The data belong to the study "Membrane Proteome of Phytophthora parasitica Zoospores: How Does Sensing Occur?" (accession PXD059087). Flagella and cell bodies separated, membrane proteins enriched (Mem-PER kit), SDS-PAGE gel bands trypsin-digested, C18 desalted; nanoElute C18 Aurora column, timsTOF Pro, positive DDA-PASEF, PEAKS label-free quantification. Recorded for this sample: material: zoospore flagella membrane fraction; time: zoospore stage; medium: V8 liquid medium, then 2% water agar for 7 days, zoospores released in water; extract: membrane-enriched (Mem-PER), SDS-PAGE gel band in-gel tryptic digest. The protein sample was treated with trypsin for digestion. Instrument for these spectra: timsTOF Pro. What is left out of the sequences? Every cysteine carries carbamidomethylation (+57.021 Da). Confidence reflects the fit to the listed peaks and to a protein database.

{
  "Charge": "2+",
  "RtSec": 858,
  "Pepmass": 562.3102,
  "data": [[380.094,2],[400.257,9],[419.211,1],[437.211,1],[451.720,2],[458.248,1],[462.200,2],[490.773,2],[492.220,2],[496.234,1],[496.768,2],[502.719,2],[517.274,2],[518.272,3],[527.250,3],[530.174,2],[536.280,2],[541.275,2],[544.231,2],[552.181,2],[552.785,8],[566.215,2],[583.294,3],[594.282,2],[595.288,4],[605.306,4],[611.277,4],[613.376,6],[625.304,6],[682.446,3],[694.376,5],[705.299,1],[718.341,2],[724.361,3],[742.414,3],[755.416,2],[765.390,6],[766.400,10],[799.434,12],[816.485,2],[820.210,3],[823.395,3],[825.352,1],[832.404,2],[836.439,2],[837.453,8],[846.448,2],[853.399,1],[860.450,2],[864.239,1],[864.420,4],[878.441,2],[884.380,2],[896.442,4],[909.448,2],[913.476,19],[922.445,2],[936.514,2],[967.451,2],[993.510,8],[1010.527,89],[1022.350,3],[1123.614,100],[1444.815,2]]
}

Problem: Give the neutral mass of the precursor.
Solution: 1122.606 Da, found by subtracting 1.00728 from the m/z and multiplying the difference by 2.

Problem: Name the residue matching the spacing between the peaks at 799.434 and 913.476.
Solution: Here the gap is 114.042, a match for asparagine (N) with its residue mass of 114.043.

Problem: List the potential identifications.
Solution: IPNGENVPGVK, 0.99

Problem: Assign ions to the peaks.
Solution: 400.257 [y4], 496.768 [y10-18^2], 611.277 [int(PNGENV)], 613.376 [y6], 625.304 [b6], 724.361 [b7], 742.414 [y7], 799.434 [y8], 878.441 [b9], 896.442 [y9-17], 913.476 [y9], 993.510 [y10-17], 1010.527 [y10], 1123.614 [precursor]

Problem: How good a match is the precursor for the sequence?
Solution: Theoretical m/z = 562.3089, thus error = +2.2 ppm.

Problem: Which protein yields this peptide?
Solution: Temptin Cys/Cys disulfide domain-containing protein (L915_02865, W2HFK2), residues 69 to 79; it is shared, with other genes numbering 4.

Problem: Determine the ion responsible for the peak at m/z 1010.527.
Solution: The peak at m/z 1010.527 comes from y10, that is, the last 10 residues (PNGENVPGVK), charge 1+.

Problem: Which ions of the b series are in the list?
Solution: b6, b7 and b9.